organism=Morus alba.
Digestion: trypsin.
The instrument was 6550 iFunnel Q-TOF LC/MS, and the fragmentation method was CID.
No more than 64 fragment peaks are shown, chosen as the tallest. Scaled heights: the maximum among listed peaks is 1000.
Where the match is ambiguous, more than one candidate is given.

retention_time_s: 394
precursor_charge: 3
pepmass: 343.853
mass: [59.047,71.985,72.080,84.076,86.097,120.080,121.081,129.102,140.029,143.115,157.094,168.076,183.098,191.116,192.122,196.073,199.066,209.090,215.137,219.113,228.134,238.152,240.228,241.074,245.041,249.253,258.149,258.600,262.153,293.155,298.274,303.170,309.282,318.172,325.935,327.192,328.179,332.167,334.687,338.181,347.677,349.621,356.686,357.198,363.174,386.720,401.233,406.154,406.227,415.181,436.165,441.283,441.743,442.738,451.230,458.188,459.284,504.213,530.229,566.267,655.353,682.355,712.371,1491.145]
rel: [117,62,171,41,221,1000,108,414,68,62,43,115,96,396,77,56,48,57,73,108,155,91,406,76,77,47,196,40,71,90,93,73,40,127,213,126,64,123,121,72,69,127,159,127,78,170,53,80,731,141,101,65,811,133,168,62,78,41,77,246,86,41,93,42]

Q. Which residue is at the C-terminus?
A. Lysine, symbol K.

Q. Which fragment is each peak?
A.
immonium V 72.080
immonium F 120.080
y1-H2O+ 129.102
a2+ 191.116
b2+ 219.113
int AVG 228.134
y5++ 328.179
precursor-NH3+++ 338.181
y6++ 356.686
b4-H2O+ 357.198
y7++ 406.227
y8++ 441.743
y5+ 655.353
y6+ 712.371

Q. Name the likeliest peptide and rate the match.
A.
  FAVGEHNKK | 0.90

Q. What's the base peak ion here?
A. The annotation at m/z 120.080 is immonium F, which stands for the immonium ion of phenylalanine.